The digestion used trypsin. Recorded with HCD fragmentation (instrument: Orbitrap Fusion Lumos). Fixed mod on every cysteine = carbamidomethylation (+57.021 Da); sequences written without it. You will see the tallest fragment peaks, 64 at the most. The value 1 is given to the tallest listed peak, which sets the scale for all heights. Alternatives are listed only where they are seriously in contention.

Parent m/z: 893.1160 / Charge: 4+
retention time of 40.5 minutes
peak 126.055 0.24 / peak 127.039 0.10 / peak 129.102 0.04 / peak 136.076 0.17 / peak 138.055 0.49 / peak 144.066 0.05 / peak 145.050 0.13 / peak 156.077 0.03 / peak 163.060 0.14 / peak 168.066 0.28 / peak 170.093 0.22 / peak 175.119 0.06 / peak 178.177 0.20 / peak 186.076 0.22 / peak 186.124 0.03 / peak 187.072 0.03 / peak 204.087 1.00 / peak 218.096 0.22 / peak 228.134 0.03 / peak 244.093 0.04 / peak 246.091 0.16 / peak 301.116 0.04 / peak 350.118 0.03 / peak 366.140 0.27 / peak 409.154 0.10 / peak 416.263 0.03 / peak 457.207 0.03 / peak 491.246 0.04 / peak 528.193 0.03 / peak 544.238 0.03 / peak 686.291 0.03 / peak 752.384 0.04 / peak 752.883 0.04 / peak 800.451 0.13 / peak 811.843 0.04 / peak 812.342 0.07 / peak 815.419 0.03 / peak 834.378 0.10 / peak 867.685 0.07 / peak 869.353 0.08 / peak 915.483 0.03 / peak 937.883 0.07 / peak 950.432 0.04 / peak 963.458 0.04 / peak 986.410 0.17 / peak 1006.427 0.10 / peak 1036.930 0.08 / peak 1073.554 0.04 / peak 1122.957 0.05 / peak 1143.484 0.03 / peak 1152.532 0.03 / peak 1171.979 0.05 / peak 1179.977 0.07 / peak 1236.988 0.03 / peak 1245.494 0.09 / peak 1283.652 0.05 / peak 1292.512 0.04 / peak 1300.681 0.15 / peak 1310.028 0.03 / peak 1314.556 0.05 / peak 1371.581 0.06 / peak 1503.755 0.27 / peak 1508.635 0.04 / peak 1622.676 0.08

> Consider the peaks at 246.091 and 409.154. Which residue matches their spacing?
The residue mass of tyrosine (Y) is 163.063, which matches the gap of 163.063.

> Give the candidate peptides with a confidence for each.
NMYSGGENVQMNGDTPHDGGHGGGGHGDCEELQR, secure

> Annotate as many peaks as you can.
175.119 -> y1, 416.263 -> y3, 834.378 -> y6, 1006.427 -> y8, 1143.484 -> y9, 1314.556 -> y12, 1371.581 -> y13, 686.291 -> y13^2, 1508.635 -> y14, 1622.676 -> y16, 811.843 -> y16^2, 869.353 -> y17^2, 937.883 -> y18^2, 986.410 -> y19^2, 1036.930 -> y20^2, 1122.957 -> y22^2, 1179.977 -> y23^2, 1245.494 -> y24^2, 246.091 -> b2, 409.154 -> b3, 1236.988 -> y24-17^2, 218.096 -> a2, 244.093 -> GGE internal, 301.116 -> GEN internal, 136.076 -> immonium Y, 812.342 -> y16^2 iso1

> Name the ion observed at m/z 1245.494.
The annotation at m/z 1245.494 is y24^2, which stands for the last 24 residues (MNGDTPHDGGHGGGGHGDCEELQR), charge 2+.

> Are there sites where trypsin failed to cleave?
Count: 0.

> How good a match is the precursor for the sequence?
From the calculated m/z, 893.1116, an error of +4.9 ppm follows.

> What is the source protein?
Electrogenic sodium bicarbonate cotransporter 1 (SLC4A4, Q9Y6R1, Homo sapiens), residues 405 to 438; the same sequence is also encoded elsewhere (other genes: 1).